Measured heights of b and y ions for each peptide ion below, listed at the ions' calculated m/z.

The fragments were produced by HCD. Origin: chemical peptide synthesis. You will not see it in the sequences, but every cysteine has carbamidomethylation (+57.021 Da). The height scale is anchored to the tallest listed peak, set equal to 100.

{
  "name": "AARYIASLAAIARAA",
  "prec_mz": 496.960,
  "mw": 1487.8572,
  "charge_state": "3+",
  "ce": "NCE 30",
  "mass_to_charge": [143.081,161.092,251.161,286.679,299.183,317.193,322.198,367.203,388.230,423.745,459.264,462.246,494.782,501.314,572.352,575.330,643.389,646.367,664.893,700.412,733.399,756.473,843.505,846.483,917.520,988.557],
  "intensity": [4,2,10,3,2,8,2,7,75,11,10,2,1,76,100,8,73,15,3,1,59,4,4,38,16,15],
  "ann": ["b2","y2","y5^2","y6^2","b3","y3","y7^2","b7^2","y4","b8^2","b9^2","b4","b10^2","y5","y6","b5","y7","b6","b13^2","b14^2","b7","y8","y9","b8","b9","b10"]
}

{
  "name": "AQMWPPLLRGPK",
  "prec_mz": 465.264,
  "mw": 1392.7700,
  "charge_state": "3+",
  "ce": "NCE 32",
  "mass_to_charge": [147.113,200.103,331.143,390.758,439.285,457.288,532.324,570.372,597.844,683.456,780.509,877.562],
  "intensity": [1,27,3,26,100,2,6,5,3,5,36,29],
  "ann": ["y1","b2","b3","y7^2","y8^2","y4","y9^2","y5","y10^2","y6","y7","y8"]
}

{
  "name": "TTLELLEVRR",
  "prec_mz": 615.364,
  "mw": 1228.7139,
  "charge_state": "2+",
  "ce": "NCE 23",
  "mass_to_charge": [175.119,203.103,316.187,331.220,393.253,430.288,445.229,457.775,514.317,558.313,559.331,564.840,671.397,672.415,785.499,800.440,1055.609],
  "intensity": [100,10,6,6,52,57,14,6,28,18,14,9,13,13,6,17,58],
  "ann": ["y1","b2","b3","y2","y6^2","y3","b4","y7^2","y8^2","b5","y4","y9^2","b6","y5","y6","b7","b9"]
}

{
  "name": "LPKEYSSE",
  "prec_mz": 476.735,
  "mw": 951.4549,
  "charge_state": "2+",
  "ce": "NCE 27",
  "mass_to_charge": [148.060,211.144,235.092,322.124,339.239,359.692,403.208,420.193,468.282,485.188,614.230,631.345,718.377,742.325,805.409,839.378],
  "intensity": [41,6,29,5,2,1,2,85,2,1,2,7,18,26,15,100],
  "ann": ["y1","b2","y2","y3","b3","b6^2","b7^2","y7^2","b4","y4","y5","b5","b6","y6","b7","y7"]
}

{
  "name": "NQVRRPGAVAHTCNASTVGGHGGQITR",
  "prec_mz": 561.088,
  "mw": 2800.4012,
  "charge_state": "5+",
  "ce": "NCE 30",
  "mass_to_charge": [175.119,327.693,384.709,396.223,429.906,441.731,483.249,491.265,521.264,525.302,539.258,541.789,544.943,573.953,585.305,593.831,620.823,631.352,644.355,659.666,677.845,757.860,768.411,882.454],
  "intensity": [15,15,31,15,15,23,15,23,46,46,31,23,46,15,54,92,31,100,8,8,38,15,8,23],
  "ann": ["y1","b5^2","y7^2","b11^3","b12^3","y9^2","b13^3","y10^2","b14^3","b10^2","y16^3","y11^2","b15^3","b16^3","y12^2","b11^2","y13^2","y6","b12^2","b19^3","y14^2","y15^2","y7","y9"]
}

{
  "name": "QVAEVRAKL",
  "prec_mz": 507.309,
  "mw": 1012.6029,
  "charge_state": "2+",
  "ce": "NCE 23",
  "mass_to_charge": [228.134,393.745,441.761,487.335,586.404,715.446,786.483],
  "intensity": [44,12,25,12,19,19,100],
  "ann": ["b2","y7^2","b8^2","y4","y5","y6","y7"]
}

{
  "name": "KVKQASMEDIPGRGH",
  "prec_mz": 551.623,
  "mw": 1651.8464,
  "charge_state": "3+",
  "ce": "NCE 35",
  "mass_to_charge": [156.077,213.098,228.171,262.140,318.682,356.266,387.221,426.221,451.742,484.324,506.237,509.255,523.274,555.361,565.797,636.358,642.393,713.349,751.385,773.434,880.427,902.476,1017.503,1130.587],
  "intensity": [5,1,3,38,3,1,3,7,2,1,5,27,100,2,1,7,2,2,7,2,3,1,11,2],
  "ann": ["y1","y2","b2","y5^2","y6^2","b3","b7^2","y4","b8^2","b4","y9^2","b9^2","y5","b5","b10^2","y6","b6","y13^2","y7","b7","y8","b8","b9","b10"]
}